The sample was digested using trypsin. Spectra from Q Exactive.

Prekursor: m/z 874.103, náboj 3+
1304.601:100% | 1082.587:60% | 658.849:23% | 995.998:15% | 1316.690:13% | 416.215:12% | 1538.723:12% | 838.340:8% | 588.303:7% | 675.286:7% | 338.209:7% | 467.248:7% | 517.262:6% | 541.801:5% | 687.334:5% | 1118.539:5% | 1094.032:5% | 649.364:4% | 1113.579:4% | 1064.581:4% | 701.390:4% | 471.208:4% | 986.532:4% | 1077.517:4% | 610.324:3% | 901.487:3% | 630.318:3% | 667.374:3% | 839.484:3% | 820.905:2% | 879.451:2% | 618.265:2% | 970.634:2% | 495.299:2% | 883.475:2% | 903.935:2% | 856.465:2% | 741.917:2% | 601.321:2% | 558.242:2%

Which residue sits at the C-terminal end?
K, that is, lysine.

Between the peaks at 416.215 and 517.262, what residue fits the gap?
The match is threonine (T): gap 101.047, residue mass 101.048.

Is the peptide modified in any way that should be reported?
Modified: yes (cyclisation to pyroglutamate on the N-terminus).

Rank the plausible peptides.
- (-17.03)-QLLEYGFFHADPHPGNLLATPDGK | 99%

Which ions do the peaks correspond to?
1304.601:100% [b11] | 1082.587:60% [y11] | 658.849:23% [y13++] | 995.998:15% [y19++] | 1316.690:13% [y13] | 416.215:12% [y4] | 1538.723:12% [b13] | 838.340:8% [unassigned] | 588.303:7% [y6] | 675.286:7% [unassigned] | 338.209:7% [b3] | 467.248:7% [b4] | 517.262:6% [y5] | 541.801:5% [y11++] | 687.334:5% [b6] | 1118.539:5% [b9] | 1094.032:5% [b20-H2O++] | 649.364:4% [unassigned] | 1113.579:4% [unassigned] | 1064.581:4% [y11-H2O] | 701.390:4% [y7] | 471.208:4% [unassigned] | 986.532:4% [unassigned] | 1077.517:4% [y20++] | 610.324:3% [y12++] | 901.487:3% [unassigned] | 630.318:3% [b5] | 667.374:3% [unassigned] | 839.484:3% [unassigned] | 820.905:2% [unassigned] | 879.451:2% [unassigned] | 618.265:2% [unassigned] | 970.634:2% [unassigned] | 495.299:2% [unassigned] | 883.475:2% [unassigned] | 903.935:2% [unassigned] | 856.465:2% [unassigned] | 741.917:2% [unassigned] | 601.321:2% [y12-H2O++] | 558.242:2% [unassigned]

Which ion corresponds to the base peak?
The ion b11 gives the peak at m/z 1304.601; it corresponds to the first 11 residues (QLLEYGFFHAD), charge 1+.

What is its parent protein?
Protein ACTIVITY OF BC1 COMPLEX KINASE 3, chloroplastic (ABC1K3, Q9MA15), residues 369 to 392; it is shared, with other genes numbering 1.